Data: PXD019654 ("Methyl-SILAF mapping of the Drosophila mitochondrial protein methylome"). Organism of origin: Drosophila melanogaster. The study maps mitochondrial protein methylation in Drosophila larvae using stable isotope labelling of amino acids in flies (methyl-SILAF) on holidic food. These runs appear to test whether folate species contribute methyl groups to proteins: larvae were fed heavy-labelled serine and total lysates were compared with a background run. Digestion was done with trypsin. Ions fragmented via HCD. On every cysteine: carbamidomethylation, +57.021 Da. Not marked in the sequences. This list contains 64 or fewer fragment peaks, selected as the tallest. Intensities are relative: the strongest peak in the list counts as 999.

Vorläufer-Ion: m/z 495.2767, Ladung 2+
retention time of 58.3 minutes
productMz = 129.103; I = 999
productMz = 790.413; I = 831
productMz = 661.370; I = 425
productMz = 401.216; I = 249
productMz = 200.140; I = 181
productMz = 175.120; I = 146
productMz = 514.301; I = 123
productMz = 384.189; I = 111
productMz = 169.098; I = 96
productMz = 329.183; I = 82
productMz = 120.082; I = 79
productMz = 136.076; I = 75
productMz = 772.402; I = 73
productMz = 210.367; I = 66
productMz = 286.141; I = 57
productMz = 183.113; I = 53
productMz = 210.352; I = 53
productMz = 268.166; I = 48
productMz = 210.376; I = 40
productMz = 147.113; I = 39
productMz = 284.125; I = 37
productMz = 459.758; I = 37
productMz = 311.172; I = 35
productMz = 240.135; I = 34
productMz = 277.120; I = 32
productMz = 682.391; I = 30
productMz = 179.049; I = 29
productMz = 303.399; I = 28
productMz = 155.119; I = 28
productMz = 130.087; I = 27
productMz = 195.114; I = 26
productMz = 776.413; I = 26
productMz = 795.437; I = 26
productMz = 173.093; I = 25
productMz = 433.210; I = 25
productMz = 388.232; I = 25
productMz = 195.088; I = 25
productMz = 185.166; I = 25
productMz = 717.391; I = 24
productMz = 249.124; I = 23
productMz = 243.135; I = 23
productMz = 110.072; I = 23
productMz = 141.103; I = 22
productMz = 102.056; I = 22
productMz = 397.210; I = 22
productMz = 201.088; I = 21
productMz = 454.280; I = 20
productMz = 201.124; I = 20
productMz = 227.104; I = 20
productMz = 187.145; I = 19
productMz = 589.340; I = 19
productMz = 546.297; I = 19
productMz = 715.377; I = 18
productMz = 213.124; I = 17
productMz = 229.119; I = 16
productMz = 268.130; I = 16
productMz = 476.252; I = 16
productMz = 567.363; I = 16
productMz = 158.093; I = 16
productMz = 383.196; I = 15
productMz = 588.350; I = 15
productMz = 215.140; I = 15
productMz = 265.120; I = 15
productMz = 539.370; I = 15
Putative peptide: AKEFIPER
ID confidence: 0.99
Modifications: none
Formula: C45H72N12O13
Calculated monoisotopic mass: 988.5342 Da
Matched intensity: 53%
Cleavages seen: 6 of 7
Residues the ladder does not order: P6-E7
Matched peaks:
y1+ +R	175.120
y3+ +PE	401.216
y4+ +I	514.301
y5+ +F	661.370
y6+ +E	790.413
y7++ +K	459.758
b2+ +AK	200.140
b3+ +E	329.183
b4+ +F	476.252
b5+ +I	589.340
y1-NH3+	158.093
y3-NH3+	384.189
y6-H2O+	772.402
b2-NH3+	183.113
b3-H2O+	311.172
int. PE	227.104
int. EF-CO	249.124
int. EF	277.120
immonium E	102.056
immonium F	120.082